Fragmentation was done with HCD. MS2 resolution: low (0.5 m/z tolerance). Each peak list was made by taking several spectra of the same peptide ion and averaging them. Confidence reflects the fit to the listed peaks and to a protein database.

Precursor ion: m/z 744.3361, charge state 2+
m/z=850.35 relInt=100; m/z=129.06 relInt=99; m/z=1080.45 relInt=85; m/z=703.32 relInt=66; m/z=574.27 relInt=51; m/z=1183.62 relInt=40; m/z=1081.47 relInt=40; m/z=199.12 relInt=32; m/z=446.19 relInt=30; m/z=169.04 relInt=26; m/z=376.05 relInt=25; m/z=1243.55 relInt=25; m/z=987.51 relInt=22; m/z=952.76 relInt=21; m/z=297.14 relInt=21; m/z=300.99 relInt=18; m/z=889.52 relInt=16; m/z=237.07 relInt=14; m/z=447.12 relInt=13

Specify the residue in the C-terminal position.
Arginine, symbol R.

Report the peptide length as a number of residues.
12 residues long.

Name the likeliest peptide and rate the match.
DEYTEFEQASLR [very strong]

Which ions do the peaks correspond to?
y4 at 446.19; y5 at 574.27; y6 at 703.32; y7 at 850.35; y9 at 1080.45; y9 M+1 at 1081.47; y10 at 1243.55

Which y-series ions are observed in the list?
y4, y5, y6, y7, y9 and y10.

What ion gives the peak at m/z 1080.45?
The annotation at m/z 1080.45 is y9, which stands for the last 9 residues (TEFEQASLR), charge 1+.

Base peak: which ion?
m/z 850.35 = y7; the last 7 residues (FEQASLR), charge 1+.